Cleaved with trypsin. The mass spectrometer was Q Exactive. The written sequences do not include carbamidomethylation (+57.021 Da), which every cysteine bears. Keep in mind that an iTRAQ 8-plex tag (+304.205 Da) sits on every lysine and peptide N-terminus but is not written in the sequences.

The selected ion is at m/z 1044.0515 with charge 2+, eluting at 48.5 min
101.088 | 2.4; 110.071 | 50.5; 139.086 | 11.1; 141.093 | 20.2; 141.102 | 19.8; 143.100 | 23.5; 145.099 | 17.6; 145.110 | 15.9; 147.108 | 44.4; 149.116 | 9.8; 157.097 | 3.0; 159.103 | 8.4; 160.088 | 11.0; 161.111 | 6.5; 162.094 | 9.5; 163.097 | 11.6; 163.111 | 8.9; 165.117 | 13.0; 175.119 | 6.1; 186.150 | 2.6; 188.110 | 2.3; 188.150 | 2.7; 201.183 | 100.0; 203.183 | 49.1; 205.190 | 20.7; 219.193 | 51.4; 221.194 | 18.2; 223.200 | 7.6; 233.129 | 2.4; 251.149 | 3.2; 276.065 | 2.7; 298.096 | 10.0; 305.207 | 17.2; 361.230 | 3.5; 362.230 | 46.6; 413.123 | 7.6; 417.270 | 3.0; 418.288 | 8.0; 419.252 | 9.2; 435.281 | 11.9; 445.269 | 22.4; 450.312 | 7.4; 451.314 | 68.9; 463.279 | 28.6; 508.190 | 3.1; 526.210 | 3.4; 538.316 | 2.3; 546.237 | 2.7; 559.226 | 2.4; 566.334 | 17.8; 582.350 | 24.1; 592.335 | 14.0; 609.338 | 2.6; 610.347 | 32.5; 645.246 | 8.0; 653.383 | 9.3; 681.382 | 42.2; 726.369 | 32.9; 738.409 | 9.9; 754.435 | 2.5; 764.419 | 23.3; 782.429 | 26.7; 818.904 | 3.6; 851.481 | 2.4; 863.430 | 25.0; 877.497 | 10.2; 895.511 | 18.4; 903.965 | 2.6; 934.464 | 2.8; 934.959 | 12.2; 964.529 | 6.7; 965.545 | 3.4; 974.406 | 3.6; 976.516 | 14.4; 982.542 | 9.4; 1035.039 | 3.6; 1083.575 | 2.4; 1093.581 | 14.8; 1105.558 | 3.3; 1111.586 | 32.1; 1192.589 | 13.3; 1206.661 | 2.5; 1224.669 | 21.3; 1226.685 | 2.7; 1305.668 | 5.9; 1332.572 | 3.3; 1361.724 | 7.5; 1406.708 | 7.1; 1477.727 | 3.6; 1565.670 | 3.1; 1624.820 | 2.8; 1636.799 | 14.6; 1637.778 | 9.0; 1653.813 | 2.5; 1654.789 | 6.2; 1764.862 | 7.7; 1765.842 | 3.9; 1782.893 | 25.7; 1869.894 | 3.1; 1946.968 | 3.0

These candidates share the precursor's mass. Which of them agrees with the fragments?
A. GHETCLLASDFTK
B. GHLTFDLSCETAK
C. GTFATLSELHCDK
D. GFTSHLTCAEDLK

Answer: C
How many b and y ions does each candidate match? 5 for A, 5 for B, 22 for C and 6 for D.

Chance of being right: 0.99
Fragment annotation:
y1: 451.314
y2: 566.334
y3: 726.369
y4: 863.430
y5: 976.516
y6: 1105.558
y7: 1192.589
y8: 1305.668
y9: 1406.708
y11: 1624.820
b1: 362.230
b2: 463.279
b3: 610.347
b4: 681.382
b5: 782.429
b6: 895.511
b7: 982.542
b8: 1111.586
b9: 1224.669
b10: 1361.724
b12: 1636.799
b12(2+): 818.904
b2-H2O: 445.269
b3-H2O: 592.335
b5-H2O: 764.419
b6-H2O: 877.497
b7-H2O: 964.529
b8-H2O: 1093.581
b9-H2O: 1206.661
a2: 435.281
a3: 582.350
a4: 653.383
a5: 754.435
precursor-H2O(2+): 1035.039
int. LH: 251.149
int. CD: 276.065
int. HC: 298.096
int. HCD: 413.123
immonium H: 110.071